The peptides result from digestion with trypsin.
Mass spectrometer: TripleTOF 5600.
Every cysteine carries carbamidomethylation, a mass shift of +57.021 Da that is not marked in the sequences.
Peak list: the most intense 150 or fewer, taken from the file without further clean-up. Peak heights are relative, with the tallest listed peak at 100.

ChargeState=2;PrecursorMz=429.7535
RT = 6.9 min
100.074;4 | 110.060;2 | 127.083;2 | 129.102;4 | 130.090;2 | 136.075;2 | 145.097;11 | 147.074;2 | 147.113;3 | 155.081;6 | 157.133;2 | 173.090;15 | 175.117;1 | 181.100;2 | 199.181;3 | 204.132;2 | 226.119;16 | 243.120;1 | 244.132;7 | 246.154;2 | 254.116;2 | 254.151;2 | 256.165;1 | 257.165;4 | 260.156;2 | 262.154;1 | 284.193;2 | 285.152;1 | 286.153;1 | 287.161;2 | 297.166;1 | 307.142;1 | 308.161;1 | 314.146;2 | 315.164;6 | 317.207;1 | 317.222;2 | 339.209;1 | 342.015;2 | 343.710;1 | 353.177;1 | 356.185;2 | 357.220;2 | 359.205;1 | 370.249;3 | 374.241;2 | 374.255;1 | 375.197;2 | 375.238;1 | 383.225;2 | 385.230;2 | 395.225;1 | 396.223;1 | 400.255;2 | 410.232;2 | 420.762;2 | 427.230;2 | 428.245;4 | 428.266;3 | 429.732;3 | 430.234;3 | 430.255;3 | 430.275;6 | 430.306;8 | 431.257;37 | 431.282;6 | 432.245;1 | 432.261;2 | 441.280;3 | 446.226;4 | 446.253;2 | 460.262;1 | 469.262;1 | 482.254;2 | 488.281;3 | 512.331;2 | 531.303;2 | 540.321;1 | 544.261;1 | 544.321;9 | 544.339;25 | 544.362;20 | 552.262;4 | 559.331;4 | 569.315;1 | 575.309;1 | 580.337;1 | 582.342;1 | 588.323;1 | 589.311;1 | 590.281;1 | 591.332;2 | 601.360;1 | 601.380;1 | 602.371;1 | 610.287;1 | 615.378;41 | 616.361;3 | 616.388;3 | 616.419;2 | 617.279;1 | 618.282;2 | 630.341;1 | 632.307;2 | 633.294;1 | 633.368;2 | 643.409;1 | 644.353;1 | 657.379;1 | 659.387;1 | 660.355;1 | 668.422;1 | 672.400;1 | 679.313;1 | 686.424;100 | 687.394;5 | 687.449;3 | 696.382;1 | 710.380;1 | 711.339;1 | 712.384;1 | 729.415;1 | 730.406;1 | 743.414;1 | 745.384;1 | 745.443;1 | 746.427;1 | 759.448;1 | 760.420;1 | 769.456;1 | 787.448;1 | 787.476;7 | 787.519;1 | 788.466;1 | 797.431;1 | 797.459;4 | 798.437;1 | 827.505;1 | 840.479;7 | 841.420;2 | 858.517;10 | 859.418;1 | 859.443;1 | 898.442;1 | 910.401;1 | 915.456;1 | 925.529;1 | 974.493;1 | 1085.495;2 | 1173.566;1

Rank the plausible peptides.
ATAALGGGLK
Probability: 0.90

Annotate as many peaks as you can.
m/z 129.102: y1-H2O
m/z 145.097: a2
m/z 147.113: y1
m/z 155.081: b2-H2O
m/z 173.090: b2
m/z 226.119: b3-H2O
m/z 244.132: b3
m/z 256.165: int. AAL
m/z 315.164: b4
m/z 317.222: y3
m/z 343.710: y8(2+)
m/z 357.220: y4-NH3
m/z 374.241: y4
m/z 385.230: y9-H2O(2+)
m/z 410.232: b5-H2O
m/z 544.339: y6
m/z 615.378: y7
m/z 686.424: y8
m/z 769.456: y9-H2O
m/z 787.476: y9

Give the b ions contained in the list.
b2, b3 and b4.

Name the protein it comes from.
Propionyl-CoA carboxylase beta chain, mitochondrial (A0A0K0EF78), residues 46 to 55; the same sequence is also encoded elsewhere (other genes: 1).